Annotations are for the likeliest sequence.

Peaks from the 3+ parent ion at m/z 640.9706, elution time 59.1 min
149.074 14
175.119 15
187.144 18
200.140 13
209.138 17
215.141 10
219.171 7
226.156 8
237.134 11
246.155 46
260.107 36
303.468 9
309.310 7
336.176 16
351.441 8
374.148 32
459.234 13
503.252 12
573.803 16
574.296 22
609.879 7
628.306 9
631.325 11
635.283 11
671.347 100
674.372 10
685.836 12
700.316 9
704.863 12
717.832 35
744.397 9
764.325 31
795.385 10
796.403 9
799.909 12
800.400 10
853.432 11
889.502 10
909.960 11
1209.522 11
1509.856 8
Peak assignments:
m/z 175.119: y(1) +R
m/z 246.155: y(2) +A
m/z 503.252: y(5) +AAD
m/z 574.296: y(6) +A
m/z 671.347: y(7) +P
m/z 336.176: y(7)^2
m/z 800.400: y(8) +E
m/z 1209.522: y(11) +DM(ox)F
m/z 717.832: y(13)^2 +PK
m/z 260.107: b(2) +MQ
m/z 374.148: b(3) +N
m/z 685.836: y(13)-CH4SO^2
m/z 635.283: prec-NH3^3
m/z 226.156: internal-PK
m/z 764.325: internal-PKDM(ox)FE
What it could be:
1. MQNIPKDM(ox)FEPAAADAR: 99%
Modified residues: oxidation on M8
Chemical formula: C81H129N23O27S2
Mass error: +1.6 ppm
Matched intensity: 59%
Bonds covered: 10 of 16
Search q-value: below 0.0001
Protein's organism: Bacillus atrophaeus
Observed mass: 1919.890 Da
Residues whose order the peaks leave open: M1-Q2, P5-K6, D7-F9, A13-D15

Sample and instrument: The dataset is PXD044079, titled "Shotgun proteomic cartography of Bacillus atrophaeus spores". The material is from Bacillus atrophaeus ATCC 9372. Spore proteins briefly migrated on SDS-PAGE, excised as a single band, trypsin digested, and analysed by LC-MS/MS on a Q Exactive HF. Experimental condition: strain: ATCC 9372; material: spores; extract: SDS-PAGE single band, trypsin digest. Cleaved with trypsin. Acquired on Q Exactive HF.